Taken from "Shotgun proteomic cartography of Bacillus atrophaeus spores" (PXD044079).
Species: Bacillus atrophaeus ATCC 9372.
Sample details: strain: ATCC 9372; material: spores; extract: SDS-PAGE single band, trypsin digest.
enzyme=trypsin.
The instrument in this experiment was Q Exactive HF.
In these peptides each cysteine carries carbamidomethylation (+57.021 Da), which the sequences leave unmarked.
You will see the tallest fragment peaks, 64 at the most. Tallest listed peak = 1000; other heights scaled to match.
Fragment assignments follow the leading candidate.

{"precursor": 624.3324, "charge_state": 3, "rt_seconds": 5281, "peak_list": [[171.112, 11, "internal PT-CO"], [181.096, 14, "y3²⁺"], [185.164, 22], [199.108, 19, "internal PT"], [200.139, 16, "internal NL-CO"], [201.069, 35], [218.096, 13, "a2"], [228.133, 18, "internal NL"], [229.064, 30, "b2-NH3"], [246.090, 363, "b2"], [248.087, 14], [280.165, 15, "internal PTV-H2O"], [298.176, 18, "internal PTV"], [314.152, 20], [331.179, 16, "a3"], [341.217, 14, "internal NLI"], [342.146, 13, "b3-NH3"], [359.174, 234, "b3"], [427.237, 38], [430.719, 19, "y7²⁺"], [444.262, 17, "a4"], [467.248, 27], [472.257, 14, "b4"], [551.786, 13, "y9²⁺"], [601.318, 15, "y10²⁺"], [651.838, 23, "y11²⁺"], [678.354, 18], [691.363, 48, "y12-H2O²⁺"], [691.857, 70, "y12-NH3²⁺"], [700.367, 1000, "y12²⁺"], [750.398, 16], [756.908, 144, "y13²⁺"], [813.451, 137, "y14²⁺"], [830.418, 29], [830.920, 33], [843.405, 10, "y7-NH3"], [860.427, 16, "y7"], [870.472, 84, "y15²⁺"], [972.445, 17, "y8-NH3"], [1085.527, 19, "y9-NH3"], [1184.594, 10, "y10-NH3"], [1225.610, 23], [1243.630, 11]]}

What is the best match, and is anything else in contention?
MNLIPTVIEQTNRGER - 99%

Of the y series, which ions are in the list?
y3, y7, y9, y10, y11, y12, y13, y14 and y15.